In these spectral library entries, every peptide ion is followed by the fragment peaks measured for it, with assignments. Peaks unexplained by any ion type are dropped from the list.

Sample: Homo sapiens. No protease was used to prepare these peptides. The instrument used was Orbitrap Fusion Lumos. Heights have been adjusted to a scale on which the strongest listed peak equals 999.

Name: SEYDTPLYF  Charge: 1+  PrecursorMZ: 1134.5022
• 120.080 → 71 "immonium F"
• 136.076 → 630 "immonium Y"
• 183.149 → 712 "internal PL-CO"
• 189.087 → 135 "a2"
• 211.144 → 999 "internal PL"
• 217.081 → 621 "b2"
• 249.159 → 114 "internal LY-CO"
• 277.154 → 127 "internal LY"
• 279.097 → 184 "internal YD"
• 296.123 → 128 "internal DTP-H2O"
• 312.191 → 141 "internal TPL"
• 314.134 → 97 "internal DTP"
• 329.148 → 696 "y2"
• 374.206 → 387 "internal PLY"
• 380.144 → 270 "b3"
• 427.219 → 96 "internal DTPL"
• 442.233 → 59 "y3"
• 477.161 → 57 "b4-H2O"
• 495.171 → 68 "b4"
• 539.285 → 176 "y4"
• 596.219 → 115 "b5"
• 675.259 → 91 "b6-H2O"
• 693.273 → 81 "b6"
• 788.346 → 57 "b7-H2O"
How sure: confident

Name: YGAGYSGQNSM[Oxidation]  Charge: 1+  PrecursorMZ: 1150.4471
• 136.076 → 981 "immonium Y"
• 166.053 → 536 "y1"
• 186.087 → 272 "internal GAG"
• 221.092 → 268 "b2"
• 253.085 → 999 "y2"
• 273.119 → 304 "internal SGQ"
• 308.123 → 332 "internal GYS"
• 321.155 → 836 "a4"
• 349.118 → 276 "y3-H2O"
• 349.151 → 732 "b4"
• 367.128 → 739 "y3"
• 387.162 → 338 "internal SGQN"
• 436.182 → 355 "internal YSGQ"
• 535.181 → 288 "y5-NH3"
• 622.212 → 266 "y6-NH3"
• 639.238 → 251 "y6"
• 766.315 → 408 "b8-H2O"
How sure: confident

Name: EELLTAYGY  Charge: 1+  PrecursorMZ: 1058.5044
• 136.076 → 428 "immonium Y"
• 221.091 → 140 "y2-H2O"
• 231.097 → 167 "a2"
• 239.102 → 132 "y2"
• 259.092 → 999 "b2"
• 310.211 → 254 "internal LLT-H2O"
• 328.223 → 162 "internal LLT"
• 336.153 → 155 "internal TAY"
• 372.175 → 651 "b3"
• 568.298 → 193 "b5-H2O"
• 586.310 → 171 "b5"
How sure: confident

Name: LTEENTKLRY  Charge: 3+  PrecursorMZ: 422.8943
• 136.076 → 204 "immonium Y"
• 338.181 → 144 "y2"
• 451.266 → 466 "y3"
• 680.409 → 161 "y5"
• 794.451 → 375 "y6"
• 905.483 → 187 "y7-H2O"
• 923.494 → 714 "y7"
• 1034.524 → 460 "y8-H2O"
• 1052.542 → 277 "y8"
• 1135.568 → 149 "y9-H2O"
• 1153.581 → 999 "y9"
How sure: confident